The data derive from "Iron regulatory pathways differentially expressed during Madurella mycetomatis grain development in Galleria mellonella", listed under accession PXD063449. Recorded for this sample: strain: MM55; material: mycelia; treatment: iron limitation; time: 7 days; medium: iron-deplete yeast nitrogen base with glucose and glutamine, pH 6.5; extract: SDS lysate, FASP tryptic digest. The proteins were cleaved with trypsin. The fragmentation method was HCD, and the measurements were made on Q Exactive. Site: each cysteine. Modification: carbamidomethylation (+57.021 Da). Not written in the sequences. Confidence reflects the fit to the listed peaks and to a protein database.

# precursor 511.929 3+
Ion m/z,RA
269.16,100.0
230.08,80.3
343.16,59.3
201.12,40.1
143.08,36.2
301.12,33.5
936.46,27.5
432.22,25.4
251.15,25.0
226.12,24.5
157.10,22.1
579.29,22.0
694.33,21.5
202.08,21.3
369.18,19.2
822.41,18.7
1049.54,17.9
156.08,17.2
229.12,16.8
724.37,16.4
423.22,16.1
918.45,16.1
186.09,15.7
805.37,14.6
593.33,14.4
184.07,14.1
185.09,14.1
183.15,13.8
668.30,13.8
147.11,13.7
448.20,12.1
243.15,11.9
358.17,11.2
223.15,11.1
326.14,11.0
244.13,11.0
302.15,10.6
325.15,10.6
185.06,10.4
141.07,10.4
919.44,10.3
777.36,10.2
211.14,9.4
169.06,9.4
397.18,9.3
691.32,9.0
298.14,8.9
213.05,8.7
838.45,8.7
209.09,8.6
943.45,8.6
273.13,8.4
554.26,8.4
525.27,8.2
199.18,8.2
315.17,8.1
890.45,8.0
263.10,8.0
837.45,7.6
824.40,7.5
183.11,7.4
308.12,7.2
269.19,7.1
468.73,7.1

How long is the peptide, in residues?
Residues: 13.

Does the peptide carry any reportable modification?
The answer is no.

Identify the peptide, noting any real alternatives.
AANDLLNKDFYHL
How sure: 0.99

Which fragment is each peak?
143.08 is b2, 251.15 is y2-H2O, 269.16 is y2, 301.12 is AND internal, 343.16 is NDL internal, 358.17 is NKD internal, 432.22 is y3, 448.20 is FYH internal, 468.73 is y7²⁺, 525.27 is y8²⁺, 554.26 is KDFY internal, 579.29 is y4, 694.33 is y5, 822.41 is y6, 918.45 is y7-H2O, 919.44 is y7-NH3, 936.46 is y7, 1049.54 is y8